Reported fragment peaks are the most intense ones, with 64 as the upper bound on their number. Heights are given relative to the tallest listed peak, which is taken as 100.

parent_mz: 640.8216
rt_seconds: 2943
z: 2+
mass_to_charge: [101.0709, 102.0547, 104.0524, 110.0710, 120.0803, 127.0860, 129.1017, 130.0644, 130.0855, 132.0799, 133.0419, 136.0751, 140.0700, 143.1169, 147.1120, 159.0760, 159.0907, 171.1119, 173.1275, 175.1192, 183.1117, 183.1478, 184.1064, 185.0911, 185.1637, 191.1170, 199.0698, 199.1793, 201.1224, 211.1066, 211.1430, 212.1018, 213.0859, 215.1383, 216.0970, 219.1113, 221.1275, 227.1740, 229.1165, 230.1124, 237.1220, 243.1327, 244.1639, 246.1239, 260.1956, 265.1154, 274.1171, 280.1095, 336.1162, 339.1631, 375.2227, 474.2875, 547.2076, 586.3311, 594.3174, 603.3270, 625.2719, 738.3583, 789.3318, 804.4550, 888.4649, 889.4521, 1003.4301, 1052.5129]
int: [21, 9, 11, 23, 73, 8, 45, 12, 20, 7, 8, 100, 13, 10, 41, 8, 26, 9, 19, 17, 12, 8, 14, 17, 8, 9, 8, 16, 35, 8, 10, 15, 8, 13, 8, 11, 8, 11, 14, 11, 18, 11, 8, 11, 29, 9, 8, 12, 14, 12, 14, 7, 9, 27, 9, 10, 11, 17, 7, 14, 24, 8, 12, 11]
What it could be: {"QTYGDIEVDLK": "secure"}
Mods: none; Elemental formula: C56H89N13O21; Theoretical neutral mass: 1279.6296 Da; Precursor mass error: -0.7 ppm; Backbone bonds with an ion: 7 of 10; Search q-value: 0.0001; Protein's organism: Homo sapiens; Measured neutral mass: 1279.629 Da; Stretches of unproven order: Q1-T2, G4-I6
Identified fragments: 147.1120 (y1) | 260.1956 (y2) | 375.2227 (y3) | 474.2875 (y4) | 603.3270 (y5) | 888.4649 (y8) | 230.1124 (b2) | 129.1017 (y1-H2O) | 130.0855 (y1-NH3) | 212.1018 (b2-H2O) | 213.0859 (b2-NH3) | 547.2076 (b5-H2O) | 789.3318 (b7-H2O) | 1003.4301 (b9-H2O) | 101.0709 (a1) | 336.1162 (internal YGD) | 102.0547 (immonium E) | 136.0751 (immonium Y)

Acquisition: Organism of origin: Homo sapiens. Sample details: material: saliva. Protease for the digest: trypsin. The peptide ions were fragmented by HCD; the mass spectrometer was Q Exactive.